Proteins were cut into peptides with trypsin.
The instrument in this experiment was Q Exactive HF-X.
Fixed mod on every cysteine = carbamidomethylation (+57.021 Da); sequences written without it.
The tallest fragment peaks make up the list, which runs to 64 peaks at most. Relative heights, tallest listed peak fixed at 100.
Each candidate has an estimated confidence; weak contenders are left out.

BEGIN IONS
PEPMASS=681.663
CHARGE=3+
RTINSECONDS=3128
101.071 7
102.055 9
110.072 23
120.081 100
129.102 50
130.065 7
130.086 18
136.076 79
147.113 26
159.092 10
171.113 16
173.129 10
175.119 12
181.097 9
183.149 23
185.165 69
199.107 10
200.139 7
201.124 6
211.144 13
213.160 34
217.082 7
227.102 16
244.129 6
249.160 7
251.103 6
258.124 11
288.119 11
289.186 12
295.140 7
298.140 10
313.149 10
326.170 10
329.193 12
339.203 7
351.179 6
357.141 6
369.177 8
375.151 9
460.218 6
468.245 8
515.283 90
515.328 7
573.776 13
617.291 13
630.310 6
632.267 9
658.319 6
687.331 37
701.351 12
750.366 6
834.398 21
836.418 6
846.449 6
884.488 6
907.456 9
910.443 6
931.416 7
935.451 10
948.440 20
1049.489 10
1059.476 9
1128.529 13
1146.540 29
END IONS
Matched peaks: {"120.081": "imm(F)", "515.283": "y5", "136.076": "imm(Y)", "185.165": "a2", "129.102": "y1-H2O", "687.331": "y7", "213.160": "b2", "1146.540": "y11", "147.113": "y1", "834.398": "y8", "948.440": "y9", "130.086": "y1-NH3", "171.113": "int. PT-CO", "227.102": "int. PE", "573.776": "y11^2", "1128.529": "y11-H2O", "289.186": "y3", "288.119": "int. SEA", "1049.489": "y10", "199.107": "int. PT", "298.140": "int. PEA", "313.149": "int. PTN", "102.055": "imm(E)", "375.151": "int. SSEA", "181.097": "int. PT-H2O", "632.267": "int. PTNFGD", "369.177": "int. PEAA", "200.139": "y2-H2O", "217.082": "int. SE", "295.140": "int. PTN-H2O", "931.416": "y9-NH3", "251.103": "int. YS", "201.124": "y2-NH3", "460.218": "int. FPTN", "750.366": "b7", "630.310": "y6"}
Leading candidate: VLYSSEAFPTNFGDPEAAK (99%)
Modified residues: none; Molecular formula: C93H135N21O31; Explained intensity: 75%; Order not shown by the fragments: V1-L2, Y3-A7, P15-E16